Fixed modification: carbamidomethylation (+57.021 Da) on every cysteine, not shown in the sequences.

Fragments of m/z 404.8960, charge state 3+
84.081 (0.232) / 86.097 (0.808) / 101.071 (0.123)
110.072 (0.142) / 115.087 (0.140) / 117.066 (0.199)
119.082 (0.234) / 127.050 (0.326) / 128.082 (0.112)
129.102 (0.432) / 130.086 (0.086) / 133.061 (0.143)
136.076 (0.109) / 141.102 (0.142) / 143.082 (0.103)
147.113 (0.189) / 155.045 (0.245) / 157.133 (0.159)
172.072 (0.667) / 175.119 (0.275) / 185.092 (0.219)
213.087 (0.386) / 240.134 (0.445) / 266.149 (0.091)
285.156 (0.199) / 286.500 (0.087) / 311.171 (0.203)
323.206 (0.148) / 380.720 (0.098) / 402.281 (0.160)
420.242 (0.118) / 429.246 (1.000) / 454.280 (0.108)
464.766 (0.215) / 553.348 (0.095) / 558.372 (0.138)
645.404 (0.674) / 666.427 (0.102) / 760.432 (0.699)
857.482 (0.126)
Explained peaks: y1 +R at 175.119 | y3 +VK at 402.281 | y5 +GV at 558.372 | y6 +S at 645.404 | y6^2+ at 323.206 | y7 +D at 760.432 | y7^2+ at 380.720 | y8 +P at 857.482 | y8^2+ at 429.246 | y9^2+ +A at 464.766 | b2 +GN at 172.072 | b3 +L at 285.156 | y8-18^2+ at 420.242 | b2-17 at 155.045 | int(PD-28) at 185.092 | int(PD) at 213.087 | Imm-K-17 at 84.081 | Imm-L/I at 86.097
Interpretation: GNLAPDSGVVKR, almost certain
PTMs: none
Monoisotopic mass: 1211.6622 Da
Error: +3.2 ppm
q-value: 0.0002
Source protein: Dihydroxy-acid dehydratase (ilvD, B0MCE3)
Position in protein: 377-388

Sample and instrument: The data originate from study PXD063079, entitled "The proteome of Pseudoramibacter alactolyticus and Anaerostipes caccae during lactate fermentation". The study's record names Anaerostipes caccae and Pseudoramibacter alactolyticus. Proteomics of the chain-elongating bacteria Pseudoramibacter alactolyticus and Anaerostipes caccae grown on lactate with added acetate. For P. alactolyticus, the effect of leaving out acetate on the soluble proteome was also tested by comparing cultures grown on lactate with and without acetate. Recorded for this sample: material: cells; time: mid-exponential phase. The digestion used trypsin. The measurements used Q Exactive as the mass spectrometer and HCD for fragmentation.